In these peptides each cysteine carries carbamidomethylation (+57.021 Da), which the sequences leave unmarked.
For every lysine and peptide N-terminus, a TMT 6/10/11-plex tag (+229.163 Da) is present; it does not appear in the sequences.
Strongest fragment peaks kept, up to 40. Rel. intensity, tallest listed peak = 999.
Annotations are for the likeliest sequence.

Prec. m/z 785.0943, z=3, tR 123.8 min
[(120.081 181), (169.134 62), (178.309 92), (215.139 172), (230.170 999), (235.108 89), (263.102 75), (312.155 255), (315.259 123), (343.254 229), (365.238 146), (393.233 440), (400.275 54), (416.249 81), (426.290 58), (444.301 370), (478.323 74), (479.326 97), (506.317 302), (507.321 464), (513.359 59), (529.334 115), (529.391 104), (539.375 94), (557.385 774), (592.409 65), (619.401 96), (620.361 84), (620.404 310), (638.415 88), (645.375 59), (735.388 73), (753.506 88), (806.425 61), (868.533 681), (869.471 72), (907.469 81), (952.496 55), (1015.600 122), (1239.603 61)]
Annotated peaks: y(6) at 952.496, y(9) +TAD at 1239.603, b(1) +I at 343.254, b(2) +T at 444.301, b(3) +L at 557.385, b(5) +PV at 753.506, b(6) +D at 868.533, b(7) +F at 1015.600, b(2)-H2O at 426.290, b(3)-H2O at 539.375, a(1) at 315.259, a(3) at 529.391, PVD internal at 312.155, DKF internal at 620.361, TADK internal at 645.375, DKFD internal at 735.388, Imm-F at 120.081, cleaved tag at 230.170
Peptide call: ITLPVDFVTADKFDENA
Reliability: confident, 99%
Alternatives: none
Molecular formula: C102[13C]8H171N21[15N]2O33
Calculated mass: 2352.2619 Da
Precursor error: -0.3 ppm
Bonds covered: 8 of 16
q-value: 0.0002
Protein match: Phosphoglycerate kinase 1 (Pgk1, P09411)
Protein positions: 280-296
Specificity: one end was not made by the enzyme

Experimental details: The sample was obtained from Mus musculus. Sample details: material: jejunal tissue. enzyme=trypsin. Precursors were fragmented using HCD; instrument: Orbitrap Fusion Lumos.